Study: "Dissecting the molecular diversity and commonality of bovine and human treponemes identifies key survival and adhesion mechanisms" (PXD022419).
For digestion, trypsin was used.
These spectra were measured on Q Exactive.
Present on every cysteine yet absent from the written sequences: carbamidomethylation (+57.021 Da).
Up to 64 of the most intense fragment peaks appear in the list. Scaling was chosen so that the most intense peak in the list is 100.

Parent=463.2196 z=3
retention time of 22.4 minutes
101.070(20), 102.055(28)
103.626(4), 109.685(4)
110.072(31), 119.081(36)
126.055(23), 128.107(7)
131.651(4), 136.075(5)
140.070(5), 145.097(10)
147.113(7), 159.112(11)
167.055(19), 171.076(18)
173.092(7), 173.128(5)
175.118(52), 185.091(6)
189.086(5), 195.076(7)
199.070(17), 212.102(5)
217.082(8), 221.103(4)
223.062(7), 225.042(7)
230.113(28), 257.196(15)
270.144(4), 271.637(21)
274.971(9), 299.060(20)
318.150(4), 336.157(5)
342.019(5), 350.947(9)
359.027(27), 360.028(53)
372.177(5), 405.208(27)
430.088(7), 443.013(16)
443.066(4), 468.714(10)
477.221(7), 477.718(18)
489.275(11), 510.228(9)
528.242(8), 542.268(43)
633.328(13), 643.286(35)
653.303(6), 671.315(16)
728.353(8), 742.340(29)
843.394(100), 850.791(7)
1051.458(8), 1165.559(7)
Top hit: ESVTQTAEHTER (prob. 99%)
Modifications: none
Molecular formula: C55H90N18O24
Precursor mass error: -0.4 ppm
Cleavages seen: 7 of 11
Protein match: Elongation factor G (fusA, A0AA87NUB7)
Location: 479-490
Order not shown by the fragments: E1-S2, V3-Q5, T10-E11
Matched peaks:
m/z 101.070: imm Q
m/z 102.055: a1
m/z 110.072: imm H
m/z 145.097: int(TA-CO)
m/z 173.092: int(TA)
m/z 175.118: y1
m/z 189.086: a2
m/z 199.070: b2-H2O
m/z 212.102: int(TQ-H2O)
m/z 217.082: b2
m/z 230.113: int(TQ)
m/z 271.637: y4 2+
m/z 336.157: y5 2+
m/z 405.208: y3
m/z 477.221: y8-H2O 2+
m/z 477.718: y8-NH3 2+
m/z 528.242: y9-NH3 2+
m/z 542.268: y4
m/z 653.303: y5-H2O
m/z 671.315: y5
m/z 742.340: y6
m/z 843.394: y7